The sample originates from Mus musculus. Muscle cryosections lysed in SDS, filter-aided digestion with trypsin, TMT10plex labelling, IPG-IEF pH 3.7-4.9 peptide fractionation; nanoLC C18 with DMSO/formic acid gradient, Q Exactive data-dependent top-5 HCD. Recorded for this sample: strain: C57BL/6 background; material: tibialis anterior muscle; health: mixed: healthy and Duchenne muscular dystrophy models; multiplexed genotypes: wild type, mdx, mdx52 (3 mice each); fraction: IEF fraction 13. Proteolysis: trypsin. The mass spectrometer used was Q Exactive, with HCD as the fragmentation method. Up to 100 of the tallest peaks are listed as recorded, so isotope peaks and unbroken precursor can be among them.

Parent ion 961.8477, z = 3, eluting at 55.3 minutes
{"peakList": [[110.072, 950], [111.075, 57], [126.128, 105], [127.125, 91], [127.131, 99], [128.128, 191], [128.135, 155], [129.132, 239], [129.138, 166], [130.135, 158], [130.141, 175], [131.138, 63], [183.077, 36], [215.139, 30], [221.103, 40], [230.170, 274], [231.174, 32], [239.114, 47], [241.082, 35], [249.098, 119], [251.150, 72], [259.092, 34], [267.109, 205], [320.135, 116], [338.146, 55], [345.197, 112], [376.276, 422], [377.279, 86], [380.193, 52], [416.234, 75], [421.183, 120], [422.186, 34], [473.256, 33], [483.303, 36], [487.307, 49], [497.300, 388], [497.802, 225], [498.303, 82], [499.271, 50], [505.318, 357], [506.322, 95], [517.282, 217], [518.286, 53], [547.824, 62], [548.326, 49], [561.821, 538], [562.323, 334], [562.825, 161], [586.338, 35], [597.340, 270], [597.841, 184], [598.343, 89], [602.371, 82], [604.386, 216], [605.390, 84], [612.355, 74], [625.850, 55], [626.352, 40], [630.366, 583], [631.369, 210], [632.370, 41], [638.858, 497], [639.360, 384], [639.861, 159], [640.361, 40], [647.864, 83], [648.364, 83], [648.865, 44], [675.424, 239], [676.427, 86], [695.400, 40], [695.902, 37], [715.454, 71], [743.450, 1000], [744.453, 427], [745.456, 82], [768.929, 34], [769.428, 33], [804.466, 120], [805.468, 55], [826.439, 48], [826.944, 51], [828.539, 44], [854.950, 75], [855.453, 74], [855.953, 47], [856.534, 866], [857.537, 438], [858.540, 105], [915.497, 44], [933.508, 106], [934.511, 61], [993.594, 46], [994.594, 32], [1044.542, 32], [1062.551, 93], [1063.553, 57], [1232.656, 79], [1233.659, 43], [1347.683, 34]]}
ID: [TMT6plex]-DATLLIHEATLEDGLEEEAVEK[TMT6plex] (high, 99%)
PTMs: a TMT 6/10/11-plex tag on the N-terminus and a TMT 6/10/11-plex tag on K22 | Precursor mass error: +1.6 ppm | Matched intensity: 96% | Backbone bonds with an ion: 20 of 21 | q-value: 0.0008 | From protein: Zinc phosphodiesterase ELAC protein 2 (Elac2, Q80Y81) | Taxon: Mus musculus | Order not fixed by the main ion series: L11-E12
Fragment ions: 110.072 imm H, 111.075 imm H 13C, 126.128 reporter ion, 127.125 reporter ion, 127.131 reporter ion, 128.128 reporter ion, 128.135 reporter ion, 129.132 reporter ion, 129.138 reporter ion, 130.135 reporter ion, 130.141 reporter ion, 131.138 reporter ion, 215.139 int TL, 230.170 whole tag, 231.174 whole tag 13C, 239.114 int HE-CO, 241.082 int EE-H2O, 249.098 int HE-H2O, 251.150 int IH, 259.092 int EE, 267.109 int HE, 320.135 int HEA-H2O, 338.146 int HEA, 345.197 b1, 376.276 y1, 377.279 y1 13C, 380.193 int IHE, 416.234 b2, 487.307 y2-H2O, 497.300 b7++, 497.802 b7++ 13C, 498.303 b7++ 13C2, 499.271 b3-H2O, 505.318 y2, 506.322 y2 13C, 517.282 b3, 518.286 b3 13C, 561.821 b8++, 562.323 b8++ 13C, 562.825 b8++ 13C2, 597.340 b9++, 597.841 b9++ 13C, 598.343 b9++ 13C2, 602.371 a4, 604.386 y3, 605.390 y3 13C, 612.355 b4-H2O, 630.366 b4, 631.369 b4 13C, 632.370 b4 13C2, 638.858 b10-H2O++, 639.360 b10-H2O++ 13C, 639.861 b10-H2O++ 13C2, 640.361 b10-H2O++ 13C3, 647.864 b10++, 648.364 b10++ 13C, 648.865 b10++ 13C2, 675.424 y4, 676.427 y4 13C, 695.400 b11-H2O++, 695.902 b11-H2O++ 13C, 715.454 a5, 743.450 b5, 744.453 b5 13C, 745.456 b5 13C2, 768.929 b12++, 769.428 b12++ 13C, 804.466 y5, 805.468 y5 13C, 826.439 b13++, 826.944 b13++ 13C, 828.539 a6, 854.950 b14++, 855.453 b14++ 13C, 855.953 b14++ 13C2, 856.534 b6, 857.537 b6 13C, 858.540 b6 13C2, 915.497 y6-H2O, 933.508 y6, 934.511 y6 13C, 993.594 b7, 994.594 b7 13C, 1044.542 y7-H2O, 1062.551 y7, 1063.553 y7 13C, 1232.656 y9, 1233.659 y9 13C, 1347.683 y10